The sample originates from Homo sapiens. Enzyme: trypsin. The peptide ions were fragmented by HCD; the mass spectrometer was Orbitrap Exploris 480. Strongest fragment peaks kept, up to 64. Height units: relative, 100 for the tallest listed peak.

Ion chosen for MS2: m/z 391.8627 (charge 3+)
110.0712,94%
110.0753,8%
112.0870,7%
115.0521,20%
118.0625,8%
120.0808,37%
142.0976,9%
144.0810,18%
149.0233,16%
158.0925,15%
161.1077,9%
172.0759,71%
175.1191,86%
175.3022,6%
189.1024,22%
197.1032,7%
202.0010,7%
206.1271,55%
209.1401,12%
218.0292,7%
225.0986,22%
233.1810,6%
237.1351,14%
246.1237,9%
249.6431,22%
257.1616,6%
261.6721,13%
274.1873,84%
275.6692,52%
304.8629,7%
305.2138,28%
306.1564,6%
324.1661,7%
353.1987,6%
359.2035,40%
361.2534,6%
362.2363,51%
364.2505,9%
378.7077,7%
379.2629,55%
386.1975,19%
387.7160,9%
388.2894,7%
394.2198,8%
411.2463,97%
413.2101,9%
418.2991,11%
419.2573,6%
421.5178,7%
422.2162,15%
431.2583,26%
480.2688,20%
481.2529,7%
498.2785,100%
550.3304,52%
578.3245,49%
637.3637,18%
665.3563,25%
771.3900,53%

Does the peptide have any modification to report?
Yes, record a TMTpro tag on the N-terminus and phosphorylation on S2.

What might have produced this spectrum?
[+304.2071]-GS[+79.9663]FSHVR
Assignment confidence: 99%
Close rivals: none

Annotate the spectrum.
110.07	immonium H
112.09	immonium R-NH3
120.08	immonium F
158.09	y1-NH3
175.12	y1
197.10	int SH-CO
206.13	y3²⁺
209.14	int HV-CO
225.10	int SH
237.14	int HV
249.64	y4²⁺
257.16	y2-NH3
274.19	y2
305.21	whole tag
306.16	int SHV-H2O
324.17	int SHV
359.20	precursor-H3PO4³⁺
362.24	b1
394.22	y3-NH3
411.25	y3
431.26	b2-H3PO4
480.27	y4-H2O
481.25	y4-NH3
498.28	y4
578.32	b3-H3PO4
665.36	b4-H3PO4